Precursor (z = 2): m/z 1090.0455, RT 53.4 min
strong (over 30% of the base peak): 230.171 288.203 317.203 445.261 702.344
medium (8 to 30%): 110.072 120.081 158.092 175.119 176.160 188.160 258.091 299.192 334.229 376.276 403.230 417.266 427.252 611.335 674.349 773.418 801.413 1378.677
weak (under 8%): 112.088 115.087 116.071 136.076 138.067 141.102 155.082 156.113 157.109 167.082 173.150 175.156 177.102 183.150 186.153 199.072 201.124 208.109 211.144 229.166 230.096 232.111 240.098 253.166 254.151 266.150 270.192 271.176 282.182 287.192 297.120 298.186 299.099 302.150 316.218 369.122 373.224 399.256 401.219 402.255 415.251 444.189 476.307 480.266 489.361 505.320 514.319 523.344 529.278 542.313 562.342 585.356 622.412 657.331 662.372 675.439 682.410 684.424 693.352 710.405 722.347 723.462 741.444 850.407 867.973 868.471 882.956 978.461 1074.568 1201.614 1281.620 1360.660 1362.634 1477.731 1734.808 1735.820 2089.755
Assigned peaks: y1 +R at 175.119, y2 +L at 288.203, y3 +D at 403.230, y6 +GFD at 722.347, y7 +Q at 850.407, y8 +Q at 978.461, y11 +GFV at 1281.620, y12 +P at 1378.677, y13 +V at 1477.731, b1 +(+229.16)-S at 317.203, b2 +Q at 445.261, b3 +P at 542.313, b4 +C(+57.02) at 702.344, b5 +V at 801.413, b9 at 1201.614, y1-H2O at 157.109, y1-NH3 at 158.092, y2-H2O at 270.192, y2-NH3 at 271.176, y12-H2O at 1360.660, b2-H2O at 427.252, a2 at 417.266, a3 at 514.319, a4 at 674.349, a5 at 773.418, int(PG) at 155.082, int(PC(+57.02)-CO) at 230.096, int(VPG) at 254.151, int(PC(+57.02)) at 258.091, int(PGF) at 302.150, int(VPGF) at 401.219, int(PGFVQ) at 529.278, imm(R-NH3) at 112.088, imm(F) at 120.081, cleaved tag at 230.171
Leading candidate: (+229.16)-SQPC(+57.02)VPGFVQQGFDDLR
Match probability: 0.99
Modified residues: a TMT 6/10/11-plex tag on the N-terminus and carbamidomethylation on C4
Explained intensity: 70%
Cleavages seen: 12 of 16
Observed mass: 2178.076 Da
Order not shown by the fragments: G7-V9, G12-D14

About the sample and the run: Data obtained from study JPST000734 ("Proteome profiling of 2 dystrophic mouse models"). The sample is from Mus musculus. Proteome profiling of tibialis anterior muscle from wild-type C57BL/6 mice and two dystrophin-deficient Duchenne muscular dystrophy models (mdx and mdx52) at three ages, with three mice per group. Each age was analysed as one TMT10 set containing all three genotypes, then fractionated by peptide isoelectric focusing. Sample details: strain: C57BL/6 background; material: tibialis anterior muscle; health: mixed: healthy and Duchenne muscular dystrophy models; time: 80 weeks of age; multiplexed genotypes: wild type, mdx, mdx52 (3 mice each); fraction: IEF fraction 31. The protease used was trypsin. Tandem mass spectra were obtained on Q Exactive by means of HCD fragmentation.